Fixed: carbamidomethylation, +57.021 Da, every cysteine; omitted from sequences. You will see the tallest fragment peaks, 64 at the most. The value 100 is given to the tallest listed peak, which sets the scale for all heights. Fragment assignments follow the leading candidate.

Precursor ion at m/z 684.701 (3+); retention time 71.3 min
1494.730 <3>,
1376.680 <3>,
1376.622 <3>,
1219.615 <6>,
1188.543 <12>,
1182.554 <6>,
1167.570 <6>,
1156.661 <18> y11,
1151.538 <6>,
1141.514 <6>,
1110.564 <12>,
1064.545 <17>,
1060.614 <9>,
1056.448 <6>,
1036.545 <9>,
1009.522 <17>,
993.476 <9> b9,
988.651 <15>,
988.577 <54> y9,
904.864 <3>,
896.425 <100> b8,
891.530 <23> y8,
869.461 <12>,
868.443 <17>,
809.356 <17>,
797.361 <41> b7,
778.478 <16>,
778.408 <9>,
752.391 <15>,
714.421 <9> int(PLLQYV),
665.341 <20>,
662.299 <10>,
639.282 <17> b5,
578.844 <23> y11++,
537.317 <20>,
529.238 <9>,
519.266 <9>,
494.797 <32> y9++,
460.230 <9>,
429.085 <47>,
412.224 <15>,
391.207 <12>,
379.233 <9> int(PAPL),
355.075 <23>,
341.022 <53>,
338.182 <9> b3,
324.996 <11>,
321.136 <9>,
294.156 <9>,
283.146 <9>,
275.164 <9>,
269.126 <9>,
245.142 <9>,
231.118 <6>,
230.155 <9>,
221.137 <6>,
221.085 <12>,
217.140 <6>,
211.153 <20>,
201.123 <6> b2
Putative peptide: VTHWDTGVPAPLLQYVGAK
Match probability: 0.90
Mods: none | Calculated mass: 2051.0840 Da | Cleavages seen: 8 of 18 | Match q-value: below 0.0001

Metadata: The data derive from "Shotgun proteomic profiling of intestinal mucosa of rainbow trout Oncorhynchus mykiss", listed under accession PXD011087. The biological source of the sample is Oncorhynchus mykiss. The sample: material: posterior intestinal mucosa; treatment: Yersinia ruckeri biotype 2 (A7959-11) bath exposure; time: 3 days post exposure; extract: FASP tryptic digest. Enzyme used for proteolysis: trypsin. Instrument for these spectra: TripleTOF 5600.